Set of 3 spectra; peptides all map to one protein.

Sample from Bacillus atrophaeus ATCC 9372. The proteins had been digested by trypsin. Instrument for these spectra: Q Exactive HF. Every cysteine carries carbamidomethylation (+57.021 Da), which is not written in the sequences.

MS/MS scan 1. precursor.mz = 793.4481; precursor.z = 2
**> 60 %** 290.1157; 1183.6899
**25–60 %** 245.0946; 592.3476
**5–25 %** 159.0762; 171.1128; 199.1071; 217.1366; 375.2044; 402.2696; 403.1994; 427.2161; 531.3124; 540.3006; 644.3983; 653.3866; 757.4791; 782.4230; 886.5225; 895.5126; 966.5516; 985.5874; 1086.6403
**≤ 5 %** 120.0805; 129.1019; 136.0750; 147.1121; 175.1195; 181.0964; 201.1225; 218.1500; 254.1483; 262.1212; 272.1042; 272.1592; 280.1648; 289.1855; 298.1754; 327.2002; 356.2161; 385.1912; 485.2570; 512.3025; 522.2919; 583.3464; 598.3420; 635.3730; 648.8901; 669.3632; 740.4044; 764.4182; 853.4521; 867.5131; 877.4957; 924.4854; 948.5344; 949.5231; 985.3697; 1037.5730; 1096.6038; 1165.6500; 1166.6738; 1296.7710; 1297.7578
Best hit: TGMLPTVEIIELAAK, 99%
Annotated peaks:
- y1, 147.1121
- y2, 218.1500
- y3, 289.1855
- y4, 402.2696
- y5, 531.3124
- y6, 644.3983
- y7, 757.4791
- y8, 886.5225
- y9, 985.5874
- y10, 1086.6403
- y11, 1183.6899
- y11++, 592.3476
- y12, 1296.7710
- y12++, 648.8901
- b2, 159.0762
- b3, 290.1157
- b4, 403.1994
- y1-H2O, 129.1019
- y2-NH3, 201.1225
- y3-NH3, 272.1592
- y11-H2O++, 583.3464
- b3-H2O, 272.1042
- b4-H2O, 385.1912
- b9-H2O, 924.4854
- b10-H2O, 1037.5730
- a3, 262.1212
- a4, 375.2044
- int(PT-CO), 171.1128
- int(PT-H2O), 181.0964
- int(PT), 199.1071
- int(PTV-H2O), 280.1648
- int(PTV), 298.1754
- int(EII), 356.2161
- int(PTVE), 427.2161
- int(EIIE), 485.2570
- int(PTVEI), 540.3006
- int(PTVEII), 653.3866

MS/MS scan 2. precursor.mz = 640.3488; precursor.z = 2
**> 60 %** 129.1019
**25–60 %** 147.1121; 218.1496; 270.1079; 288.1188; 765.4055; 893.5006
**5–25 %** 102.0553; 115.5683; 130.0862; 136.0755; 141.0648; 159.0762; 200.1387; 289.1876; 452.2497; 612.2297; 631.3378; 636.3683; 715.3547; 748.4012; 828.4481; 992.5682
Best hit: GTEVKEAIYAAK, 99%
Annotated peaks:
- y1, 147.1121
- y2, 218.1496
- y3, 289.1876
- y4, 452.2497
- y6, 636.3683
- y7, 765.4055
- y8, 893.5006
- y9, 992.5682
- b2, 159.0762
- b3, 288.1188
- b7, 715.3547
- b8, 828.4481
- y1-H2O, 129.1019
- y1-NH3, 130.0862
- y2-H2O, 200.1387
- y7-NH3, 748.4012
- b2-H2O, 141.0648
- b3-H2O, 270.1079
- p-H2O++, 631.3378
- E immonium, 102.0553
- Y immonium, 136.0755

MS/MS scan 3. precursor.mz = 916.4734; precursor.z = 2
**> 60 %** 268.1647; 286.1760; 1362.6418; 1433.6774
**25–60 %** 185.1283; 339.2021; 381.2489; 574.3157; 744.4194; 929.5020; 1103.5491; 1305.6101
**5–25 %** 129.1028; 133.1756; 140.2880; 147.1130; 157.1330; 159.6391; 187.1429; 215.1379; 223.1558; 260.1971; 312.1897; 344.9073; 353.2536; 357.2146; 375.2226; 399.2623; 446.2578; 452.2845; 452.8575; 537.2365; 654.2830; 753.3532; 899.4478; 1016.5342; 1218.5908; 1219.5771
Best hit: ALTIAGSDSSGGAGIQADLK, 99%
Annotated peaks:
- y1, 147.1130
- y2, 260.1971
- y3, 375.2226
- y4, 446.2578
- y5, 574.3157
- y7, 744.4194
- y10, 929.5020
- y11, 1016.5342
- y12, 1103.5491
- y13, 1218.5908
- y14, 1305.6101
- y15, 1362.6418
- y16, 1433.6774
- b2, 185.1283
- b3, 286.1760
- b4, 399.2623
- y1-H2O, 129.1028
- y3-H2O, 357.2146
- b3-H2O, 268.1647
- b4-H2O, 381.2489
- b5-H2O, 452.2845
- a2, 157.1330
- int(LT-CO), 187.1429
- int(LT), 215.1379

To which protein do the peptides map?
pyridoxal kinase (BATR1942_16900, A0ABM5M2L7).

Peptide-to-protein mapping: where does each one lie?
ALTIAGSDSSGGAGIQADLK (6-25), TGMLPTVEIIELAAK (80-94), GTEVKEAIYAAK (229-240).

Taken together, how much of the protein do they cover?
covered=47; length=270 residues; coverage=17%